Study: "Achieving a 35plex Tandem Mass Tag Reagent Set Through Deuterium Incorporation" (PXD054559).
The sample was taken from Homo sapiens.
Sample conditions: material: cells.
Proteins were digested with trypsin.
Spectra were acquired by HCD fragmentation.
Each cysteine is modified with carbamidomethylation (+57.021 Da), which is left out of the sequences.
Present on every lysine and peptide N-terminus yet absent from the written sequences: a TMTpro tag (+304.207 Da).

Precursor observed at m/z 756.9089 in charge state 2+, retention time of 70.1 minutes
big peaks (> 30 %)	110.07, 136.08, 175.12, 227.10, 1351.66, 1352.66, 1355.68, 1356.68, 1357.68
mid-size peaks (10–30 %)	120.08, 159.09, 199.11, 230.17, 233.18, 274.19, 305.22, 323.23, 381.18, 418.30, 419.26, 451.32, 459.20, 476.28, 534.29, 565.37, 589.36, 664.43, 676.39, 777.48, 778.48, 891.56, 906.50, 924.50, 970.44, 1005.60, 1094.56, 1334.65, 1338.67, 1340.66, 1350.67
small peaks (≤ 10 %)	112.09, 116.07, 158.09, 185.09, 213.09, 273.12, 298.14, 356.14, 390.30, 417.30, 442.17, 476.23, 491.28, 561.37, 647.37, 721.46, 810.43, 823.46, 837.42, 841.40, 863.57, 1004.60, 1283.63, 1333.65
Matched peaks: y1 +R at 175.12; y3 +WD at 476.23; y6 +FTI at 837.42; y9 +GIS at 1094.56; b1 +N at 419.26; b2 +G at 476.28; b3 +I at 589.36; b4 +S at 676.39; b5 +F at 823.46; b6 +T at 924.50; y1-NH3 at 158.09; y2-NH3 at 273.12; y3-NH3 at 459.20; b6-H2O at 906.50; a3 at 561.37; immonium R-NH3 at 112.09; immonium F at 120.08; immonium W at 159.09; whole tag at 305.22
Assignment: NGISFTIWDR (almost certain, 99%)
Mods: only the fixed ones | Formula: C63[13C]7H106N16[15N]2O19 | Precursor mass error: -1.6 ppm | Bond coverage: 8 of 9 | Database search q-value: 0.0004 | Protein match: Ubiquitin-like modifier-activating enzyme 6 (UBA6, A0AVT1) | Residues: 948-957 | Residues whose order the peaks leave open: W8-D9